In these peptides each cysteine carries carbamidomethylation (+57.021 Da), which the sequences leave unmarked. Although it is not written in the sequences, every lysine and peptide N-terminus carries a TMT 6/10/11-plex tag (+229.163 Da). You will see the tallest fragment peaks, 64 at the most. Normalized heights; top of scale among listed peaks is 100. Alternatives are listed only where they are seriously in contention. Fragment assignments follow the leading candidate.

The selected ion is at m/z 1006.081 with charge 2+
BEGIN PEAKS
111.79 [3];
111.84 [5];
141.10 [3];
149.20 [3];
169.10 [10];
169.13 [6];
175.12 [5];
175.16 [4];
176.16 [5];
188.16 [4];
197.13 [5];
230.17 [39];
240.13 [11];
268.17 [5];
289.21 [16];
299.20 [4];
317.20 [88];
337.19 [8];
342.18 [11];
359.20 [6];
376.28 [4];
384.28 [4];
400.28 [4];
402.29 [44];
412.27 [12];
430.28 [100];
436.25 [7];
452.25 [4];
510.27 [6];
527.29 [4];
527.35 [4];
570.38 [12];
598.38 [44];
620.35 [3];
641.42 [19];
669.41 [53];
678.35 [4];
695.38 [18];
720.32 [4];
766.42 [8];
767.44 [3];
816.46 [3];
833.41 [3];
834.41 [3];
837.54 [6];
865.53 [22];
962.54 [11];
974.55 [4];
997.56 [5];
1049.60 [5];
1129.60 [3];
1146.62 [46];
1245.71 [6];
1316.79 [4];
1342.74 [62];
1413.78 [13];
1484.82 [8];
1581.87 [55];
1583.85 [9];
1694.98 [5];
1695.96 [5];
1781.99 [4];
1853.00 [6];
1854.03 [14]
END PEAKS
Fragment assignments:
* 175.12 = y1 +R
* 359.20 = y3 +PS
* 527.29 = y5 +PA
* 695.38 = y7 +PA
* 766.42 = y8 +A
* 962.54 = y10 +PV
* 1146.62 = y12 +PS
* 1342.74 = y14 +PV
* 1413.78 = y15 +A
* 1484.82 = y16 +A
* 1581.87 = y17 +P
* 317.20 = b1 +S
* 430.28 = b2 +L
* 598.38 = b4 +PA
* 669.41 = b5 +A
* 865.53 = b7 +PV
* 342.18 = y3-NH3
* 510.27 = y5-NH3
* 678.35 = y7-NH3
* 1129.60 = y12-NH3
* 412.27 = b2-H2O
* 289.21 = a1
* 402.29 = a2
* 570.38 = a4
* 641.42 = a5
* 837.54 = a7
* 997.56 = precursor-NH3++
* 141.10 = int(PA-CO)
* 169.10 = int(PA)
* 169.13 = int(PV-CO)
* 197.13 = int(PV)
* 240.13 = int(PAA)
* 268.17 = int(APV)
* 337.19 = int(PAAP)
* 436.25 = int(PAAPV)
* 452.25 = int(PSPVA)
* 230.17 = whole tag
Candidates, best first:
- SLPAAPVPSPVAPAPAPSR, probability 99%
Monoisotopic mass: 2010.1465 Da
Cleavages seen: 12 of 18
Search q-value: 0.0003

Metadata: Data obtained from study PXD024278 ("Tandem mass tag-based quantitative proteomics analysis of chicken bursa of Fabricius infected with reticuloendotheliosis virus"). Sample species: Gallus gallus. Conditions of this sample: strain: specific-pathogen-free chicken; material: bursa of Fabricius; fraction: 5. Digestion protease: trypsin. Recorded with HCD fragmentation (instrument: Q Exactive Plus).